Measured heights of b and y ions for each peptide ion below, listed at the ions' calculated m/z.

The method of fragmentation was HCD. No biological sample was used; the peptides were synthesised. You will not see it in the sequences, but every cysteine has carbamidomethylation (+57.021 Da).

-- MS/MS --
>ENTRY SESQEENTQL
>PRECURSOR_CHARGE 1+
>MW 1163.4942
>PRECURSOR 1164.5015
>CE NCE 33
# m/z	Intensity	Annotation
217.082	1000	b2
260.160	370	y2
304.114	320	b3
432.173	270	b4
561.215	650	b5
690.258	320	b6
905.348	290	b8

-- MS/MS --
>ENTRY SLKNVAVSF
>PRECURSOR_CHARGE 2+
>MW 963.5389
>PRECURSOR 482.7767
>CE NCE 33
# m/z	Intensity	Annotation
166.086	1000	y1
201.123	40	b2
253.118	920	y2
307.187	30	b6^2
329.218	30	b3
443.261	90	b4
542.330	200	b5
613.367	330	b6
712.435	210	b7
764.430	60	y7
799.467	30	b8

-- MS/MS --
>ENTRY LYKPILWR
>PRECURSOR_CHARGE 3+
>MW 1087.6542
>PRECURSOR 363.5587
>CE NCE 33
# m/z	Intensity	Annotation
175.119	230	y1
342.713	80	y5^2
361.198	250	y2
406.761	20	y6^2
474.282	300	y3
502.302	20	b4
587.366	130	y4
615.386	20	b5
684.419	1000	y5

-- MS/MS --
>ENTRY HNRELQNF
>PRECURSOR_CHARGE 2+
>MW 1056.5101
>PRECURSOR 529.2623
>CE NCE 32
# m/z	Intensity	Annotation
166.086	370	y1
252.109	150	b2
269.130	110	b4^2
280.129	260	y2
325.672	210	b5^2
389.701	1000	b6^2
408.210	90	b3
446.723	870	b7^2
537.253	130	b4
650.337	420	b5
778.395	640	b6
806.416	230	y6
892.438	180	b7
920.458	740	y7

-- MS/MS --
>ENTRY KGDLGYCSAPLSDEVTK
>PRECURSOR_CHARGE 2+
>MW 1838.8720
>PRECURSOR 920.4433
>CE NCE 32
# m/z	Intensity	Annotation
147.113	370	y1
186.124	60	b2
248.160	920	y2
301.151	340	b3
347.229	260	y3
414.235	170	b4
441.195	20	b8^2
471.256	110	b5
476.271	280	y4
476.713	30	b9^2
525.240	110	b10^2
581.782	30	b11^2
591.298	140	y5
625.298	40	b12^2
634.320	300	b6
678.330	280	y6
682.811	40	b13^2
747.332	50	b14^2
791.415	40	y7
794.350	160	b7
847.391	40	b16^2
881.382	140	b8
888.467	760	y8
952.419	1000	b9
959.504	180	y9
1046.536	230	y10
1049.472	30	b10
1162.556	210	b11
1206.567	260	y11
1249.588	60	b12
1364.615	170	b13
1369.630	100	y12
1426.652	190	y13
1493.658	220	b14
1539.736	60	y14
1592.726	100	b15
1654.763	20	y15
1693.774	30	b16
1711.784	60	y16

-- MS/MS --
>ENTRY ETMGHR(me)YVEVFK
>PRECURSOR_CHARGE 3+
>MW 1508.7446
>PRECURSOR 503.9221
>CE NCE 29
# m/z	Intensity	Annotation
147.113	500	y1
231.098	90	b2
294.181	380	y2
393.250	110	y3
477.774	220	y7^2
494.737	50	b8^2
522.292	50	y4
546.303	260	y8^2
559.258	130	b9^2
574.814	1000	y9^2
608.793	50	b10^2
621.361	40	y5
640.334	1000	y10^2
682.327	140	b11^2
690.858	290	y11^2
784.424	90	y6

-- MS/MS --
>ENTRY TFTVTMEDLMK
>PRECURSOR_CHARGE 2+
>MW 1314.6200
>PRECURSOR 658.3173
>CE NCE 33
# m/z	Intensity	Annotation
147.113	200	y1
249.123	700	b2
278.153	150	y2
350.171	250	b3
391.237	170	y3
506.264	160	y4
550.287	10	b5
635.307	180	y5
766.347	280	y6
867.395	1000	y7
966.463	390	y8
1067.511	810	y9
1214.580	20	y10

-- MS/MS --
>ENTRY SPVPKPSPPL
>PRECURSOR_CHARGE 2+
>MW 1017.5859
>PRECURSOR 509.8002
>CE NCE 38
# m/z	Intensity	Annotation
132.102	10	y1
185.092	510	b2
229.155	320	y2
284.160	120	b3
303.684	30	b6^2
326.207	1000	y3
368.224	20	y7^2
381.213	10	b4
395.727	30	b8^2
413.239	40	y4
509.308	40	b5
510.292	200	y5
606.361	50	b6
638.387	60	y6
693.393	60	b7
735.440	330	y7
790.446	10	b8
834.508	50	y8